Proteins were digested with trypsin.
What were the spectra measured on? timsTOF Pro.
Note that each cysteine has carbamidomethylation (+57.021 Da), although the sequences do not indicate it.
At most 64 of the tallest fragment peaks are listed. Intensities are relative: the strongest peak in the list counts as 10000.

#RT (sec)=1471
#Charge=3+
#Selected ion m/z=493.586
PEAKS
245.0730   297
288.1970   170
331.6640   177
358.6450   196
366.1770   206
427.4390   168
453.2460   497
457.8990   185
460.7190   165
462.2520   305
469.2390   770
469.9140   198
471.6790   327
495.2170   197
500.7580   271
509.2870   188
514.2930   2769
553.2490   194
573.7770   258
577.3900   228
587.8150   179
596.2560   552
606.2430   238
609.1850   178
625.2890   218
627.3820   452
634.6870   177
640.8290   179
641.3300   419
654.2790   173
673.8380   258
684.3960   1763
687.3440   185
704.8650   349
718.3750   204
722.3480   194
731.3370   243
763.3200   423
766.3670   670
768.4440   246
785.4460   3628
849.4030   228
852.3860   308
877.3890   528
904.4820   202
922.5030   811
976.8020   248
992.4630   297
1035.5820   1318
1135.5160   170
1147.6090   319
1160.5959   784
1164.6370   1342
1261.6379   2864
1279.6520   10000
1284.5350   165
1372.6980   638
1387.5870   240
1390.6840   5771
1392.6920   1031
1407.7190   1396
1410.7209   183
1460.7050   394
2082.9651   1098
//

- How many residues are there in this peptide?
  The peptide has 13 residues.

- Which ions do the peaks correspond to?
  245.0730	DE internal
288.1970	y2
453.2460	y8-NH3^2+
495.2170	DELH internal
509.2870	y9-H2O^2+
514.2930	y4
627.3820	y5
684.3960	y6
785.4460	y7
852.3860	b8
904.4820	y8-H2O
922.5030	y8
1035.5820	y9
1147.6090	y10-NH3
1164.6370	y10
1261.6379	y11-H2O
1279.6520	y11
1390.6840	y12-NH3
1407.7190	y12

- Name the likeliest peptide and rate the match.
  AQDELHTGLPELR
Probability correct: 0.99

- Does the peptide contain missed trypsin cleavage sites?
  Missed sites: 0.